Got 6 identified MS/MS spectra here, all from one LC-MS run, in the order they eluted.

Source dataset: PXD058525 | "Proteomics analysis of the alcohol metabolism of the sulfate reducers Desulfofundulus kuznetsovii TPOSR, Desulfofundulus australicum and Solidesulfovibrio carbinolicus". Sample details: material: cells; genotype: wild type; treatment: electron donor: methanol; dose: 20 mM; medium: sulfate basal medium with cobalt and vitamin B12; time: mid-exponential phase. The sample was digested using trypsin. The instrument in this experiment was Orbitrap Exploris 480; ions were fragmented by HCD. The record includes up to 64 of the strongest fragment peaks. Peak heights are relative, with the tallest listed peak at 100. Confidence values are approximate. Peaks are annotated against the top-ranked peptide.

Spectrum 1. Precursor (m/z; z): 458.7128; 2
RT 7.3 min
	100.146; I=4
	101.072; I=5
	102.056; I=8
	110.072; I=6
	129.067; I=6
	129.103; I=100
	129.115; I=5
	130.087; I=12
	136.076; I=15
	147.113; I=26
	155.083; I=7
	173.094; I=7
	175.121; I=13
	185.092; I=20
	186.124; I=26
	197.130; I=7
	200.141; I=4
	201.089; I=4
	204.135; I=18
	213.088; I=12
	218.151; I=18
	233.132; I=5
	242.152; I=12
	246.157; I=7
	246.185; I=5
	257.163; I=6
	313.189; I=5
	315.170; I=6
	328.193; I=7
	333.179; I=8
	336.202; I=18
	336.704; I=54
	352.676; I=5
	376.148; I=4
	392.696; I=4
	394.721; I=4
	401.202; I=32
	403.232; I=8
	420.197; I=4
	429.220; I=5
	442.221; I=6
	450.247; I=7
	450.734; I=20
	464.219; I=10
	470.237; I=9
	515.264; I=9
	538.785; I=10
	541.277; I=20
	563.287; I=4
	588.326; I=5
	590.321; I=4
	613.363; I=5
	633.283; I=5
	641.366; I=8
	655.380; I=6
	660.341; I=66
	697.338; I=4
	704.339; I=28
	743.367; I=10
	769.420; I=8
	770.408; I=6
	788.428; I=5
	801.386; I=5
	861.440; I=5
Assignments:
ion	m/z
Imm-E	102.06
Imm-H	110.07
y1-H2O	129.10
y1-NH3	130.09
Imm-Y	136.08
y1	147.11
a2	185.09
y2-H2O	186.12
y2	204.14
b2	213.09
y3-H2O	315.17
y3	333.18
y6++	352.68
b3	376.15
y7++	401.20
y4	470.24
y5	541.28
y6	704.34
y7	801.39
Proposed peptides:
  DPYAHEGK | 99%

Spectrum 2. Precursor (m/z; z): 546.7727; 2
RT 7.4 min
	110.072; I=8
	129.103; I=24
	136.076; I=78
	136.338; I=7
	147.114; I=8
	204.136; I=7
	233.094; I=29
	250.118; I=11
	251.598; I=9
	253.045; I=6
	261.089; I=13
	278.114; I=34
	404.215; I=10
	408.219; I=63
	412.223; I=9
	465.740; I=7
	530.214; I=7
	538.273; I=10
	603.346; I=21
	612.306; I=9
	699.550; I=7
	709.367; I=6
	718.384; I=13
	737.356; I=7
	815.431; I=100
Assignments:
ion	m/z
y1-H2O	129.10
Imm-Y	136.08
y1	147.11
y2	204.14
a2	250.12
b2-NH3	261.09
b2	278.11
y4	404.22
y8++	408.22
int PDAK	412.22
y6	603.35
int PDAKAE	612.31
y7	718.38
y8	815.43
Proposed peptides:
  YNPDAKAEGK | 99%

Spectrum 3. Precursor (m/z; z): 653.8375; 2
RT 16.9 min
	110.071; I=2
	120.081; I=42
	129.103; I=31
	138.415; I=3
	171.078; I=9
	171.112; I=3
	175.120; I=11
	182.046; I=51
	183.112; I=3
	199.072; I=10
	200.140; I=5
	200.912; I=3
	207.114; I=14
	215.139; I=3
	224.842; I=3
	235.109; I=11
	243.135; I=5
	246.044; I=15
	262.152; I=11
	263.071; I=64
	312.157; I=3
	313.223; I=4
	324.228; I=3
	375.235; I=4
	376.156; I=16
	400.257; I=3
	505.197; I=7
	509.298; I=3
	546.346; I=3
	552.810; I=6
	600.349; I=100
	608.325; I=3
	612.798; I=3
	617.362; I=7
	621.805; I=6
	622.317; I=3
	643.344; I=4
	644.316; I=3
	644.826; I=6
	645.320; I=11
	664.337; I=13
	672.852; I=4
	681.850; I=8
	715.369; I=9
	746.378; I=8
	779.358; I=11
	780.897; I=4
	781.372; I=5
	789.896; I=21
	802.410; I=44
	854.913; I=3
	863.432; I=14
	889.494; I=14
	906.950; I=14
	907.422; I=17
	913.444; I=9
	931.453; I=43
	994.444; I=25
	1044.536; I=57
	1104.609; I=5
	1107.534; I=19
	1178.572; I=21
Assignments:
ion	m/z
y1	175.12
b2-NH3	183.11
b2	200.14
b3	313.22
b4	400.26
b6	643.34
precursor-H2O++	644.83
precursor-NH3++	645.32
y6	664.34
y7	779.36
y8	907.42
y9	994.44
y10	1107.53
y11	1178.57
Proposed peptides:
  KALSQDGGMIMR | 99%
Probable second peptide in the scan: DM[Oxidation]LESDPQISR (2+, m/z 653.80): y2 262.15, b2 263.07, y3 375.24, b3 376.16, b4 505.20, y5 600.35, y7 802.41, y8 931.45, y9 1044.54

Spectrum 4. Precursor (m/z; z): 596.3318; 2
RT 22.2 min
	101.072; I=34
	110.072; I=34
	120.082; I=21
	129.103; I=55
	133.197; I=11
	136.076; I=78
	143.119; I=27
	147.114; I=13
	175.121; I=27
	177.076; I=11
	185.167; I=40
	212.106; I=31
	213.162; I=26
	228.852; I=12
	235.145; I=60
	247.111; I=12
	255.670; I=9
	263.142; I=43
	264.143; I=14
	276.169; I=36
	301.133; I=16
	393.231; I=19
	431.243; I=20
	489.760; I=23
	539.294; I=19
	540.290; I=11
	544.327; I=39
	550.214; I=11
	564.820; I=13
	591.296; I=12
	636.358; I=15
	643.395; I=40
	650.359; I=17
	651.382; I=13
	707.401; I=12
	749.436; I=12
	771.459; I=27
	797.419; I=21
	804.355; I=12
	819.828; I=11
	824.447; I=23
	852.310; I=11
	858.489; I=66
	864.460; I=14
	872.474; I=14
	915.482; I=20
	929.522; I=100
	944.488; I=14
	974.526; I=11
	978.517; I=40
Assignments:
ion	m/z
Imm-Q	101.07
Imm-Y	136.08
y1	175.12
a2	235.15
b2	263.14
y4	431.24
y5	544.33
y6	643.40
y7	771.46
y8	858.49
y9	929.52
Proposed peptides:
  VYASQVLANAR | 99%

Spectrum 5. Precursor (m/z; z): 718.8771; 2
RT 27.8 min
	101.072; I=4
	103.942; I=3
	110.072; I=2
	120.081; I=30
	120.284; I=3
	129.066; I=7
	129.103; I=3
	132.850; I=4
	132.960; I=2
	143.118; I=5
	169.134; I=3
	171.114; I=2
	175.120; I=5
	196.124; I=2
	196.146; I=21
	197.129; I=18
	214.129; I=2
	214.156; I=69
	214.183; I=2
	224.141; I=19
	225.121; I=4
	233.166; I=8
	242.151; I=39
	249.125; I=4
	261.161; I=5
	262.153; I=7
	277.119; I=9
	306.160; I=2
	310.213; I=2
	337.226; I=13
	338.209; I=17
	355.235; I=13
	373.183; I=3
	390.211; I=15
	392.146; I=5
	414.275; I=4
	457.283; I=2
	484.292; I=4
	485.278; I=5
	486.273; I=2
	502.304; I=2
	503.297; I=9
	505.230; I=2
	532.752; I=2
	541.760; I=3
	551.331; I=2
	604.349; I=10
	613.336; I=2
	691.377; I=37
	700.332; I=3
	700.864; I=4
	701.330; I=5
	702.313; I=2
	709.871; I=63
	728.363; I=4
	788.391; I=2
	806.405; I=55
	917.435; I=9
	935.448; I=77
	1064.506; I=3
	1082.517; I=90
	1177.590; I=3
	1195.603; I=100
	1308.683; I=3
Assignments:
ion	m/z
a1	101.07
Imm-F	120.08
y1	175.12
a2	214.16
b2-H2O	224.14
b2-NH3	225.12
int LF-CO	233.17
b2	242.15
int FE-CO	249.13
int LF	261.16
y2	262.15
int FE	277.12
b3-H2O	337.23
b3-NH3	338.21
b3	355.24
y3-NH3	373.18
y3	390.21
int FED	392.15
b4-H2O	484.29
b4-NH3	485.28
y4-NH3	486.27
b4	502.30
y4	503.30
int LFED	505.23
y9-H2O++	532.75
y9++	541.76
y5	604.35
b5-H2O	613.34
y6	691.38
precursor-H2O++	709.87
b6-H2O	728.36
y7-H2O	788.39
y7	806.41
b8-NH3	917.44
y8	935.45
y9-H2O	1064.51
y9	1082.52
y10-H2O	1177.59
y10	1195.60
y11	1308.68
Proposed peptides:
  QILFEDSTIQSR | 99%

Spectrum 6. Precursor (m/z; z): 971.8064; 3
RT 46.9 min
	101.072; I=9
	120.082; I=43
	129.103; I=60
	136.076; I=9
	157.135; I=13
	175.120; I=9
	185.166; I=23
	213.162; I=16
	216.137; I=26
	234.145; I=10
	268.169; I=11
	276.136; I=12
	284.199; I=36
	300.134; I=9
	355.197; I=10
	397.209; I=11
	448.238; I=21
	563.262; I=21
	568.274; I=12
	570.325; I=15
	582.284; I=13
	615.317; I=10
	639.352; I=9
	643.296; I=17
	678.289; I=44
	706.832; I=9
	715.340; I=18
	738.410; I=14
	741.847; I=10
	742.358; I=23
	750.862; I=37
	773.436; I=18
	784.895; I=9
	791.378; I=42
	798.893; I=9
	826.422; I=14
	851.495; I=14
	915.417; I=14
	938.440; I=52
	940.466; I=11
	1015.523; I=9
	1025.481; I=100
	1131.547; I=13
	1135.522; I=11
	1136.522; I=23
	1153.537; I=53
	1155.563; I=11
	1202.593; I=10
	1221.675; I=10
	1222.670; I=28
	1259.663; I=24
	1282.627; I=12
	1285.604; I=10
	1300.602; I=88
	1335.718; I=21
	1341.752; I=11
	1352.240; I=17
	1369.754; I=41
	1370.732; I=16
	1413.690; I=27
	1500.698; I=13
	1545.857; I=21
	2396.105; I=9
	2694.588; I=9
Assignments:
ion	m/z
Imm-Q	101.07
Imm-F	120.08
Imm-Y	136.08
y1	175.12
b2	216.14
int PGL	268.17
int FQ	276.14
int ANN	300.13
int PGLS	355.20
y4	448.24
y5	563.26
y10-H2O++	568.27
b6	570.33
int PGLSPY	615.32
y6	678.29
b14-NH3++	706.83
b14++	715.34
b15-H2O++	741.85
b15-NH3++	742.36
b15++	750.86
y7	791.38
b16-NH3++	798.89
y8	938.44
b10	1015.52
y9	1025.48
y10-H2O	1135.52
y10-NH3	1136.52
y10	1153.54
y11	1300.60
y12	1413.69
b15	1500.70
Proposed peptides:
  SKPGLSPYGQDANNALFQSFLDDMAAR | 99%